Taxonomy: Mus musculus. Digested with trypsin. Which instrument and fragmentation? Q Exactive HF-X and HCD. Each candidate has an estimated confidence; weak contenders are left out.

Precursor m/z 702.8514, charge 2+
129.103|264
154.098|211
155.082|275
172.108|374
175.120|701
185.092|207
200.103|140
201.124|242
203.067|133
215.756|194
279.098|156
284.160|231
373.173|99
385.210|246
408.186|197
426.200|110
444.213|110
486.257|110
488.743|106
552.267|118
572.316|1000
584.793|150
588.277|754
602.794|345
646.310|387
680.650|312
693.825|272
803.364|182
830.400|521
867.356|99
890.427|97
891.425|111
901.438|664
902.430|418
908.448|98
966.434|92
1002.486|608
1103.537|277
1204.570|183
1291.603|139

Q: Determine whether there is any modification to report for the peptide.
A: The answer is no.

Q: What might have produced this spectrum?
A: ISTTTAEEPGRDK
Conf.: 99%

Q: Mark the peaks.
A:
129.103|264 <y1-H2O>
154.098|211 <?>
155.082|275 <int PG>
172.108|374 <?>
175.120|701 <?>
185.092|207 <?>
200.103|140 <?>
201.124|242 <b2>
203.067|133 <?>
215.756|194 <?>
279.098|156 <?>
284.160|231 <b3-H2O>
373.173|99 <?>
385.210|246 <b4-H2O>
408.186|197 <?>
426.200|110 <?>
444.213|110 <?>
486.257|110 <b5-H2O>
488.743|106 <?>
552.267|118 <y10²⁺>
572.316|1000 <y5>
584.793|150 <?>
588.277|754 <?>
602.794|345 <y11²⁺>
646.310|387 <y12²⁺>
680.650|312 <?>
693.825|272 <?>
803.364|182 <?>
830.400|521 <y7>
867.356|99 <?>
890.427|97 <?>
891.425|111 <?>
901.438|664 <y8>
902.430|418 <?>
908.448|98 <?>
966.434|92 <?>
1002.486|608 <y9>
1103.537|277 <y10>
1204.570|183 <?>
1291.603|139 <y12>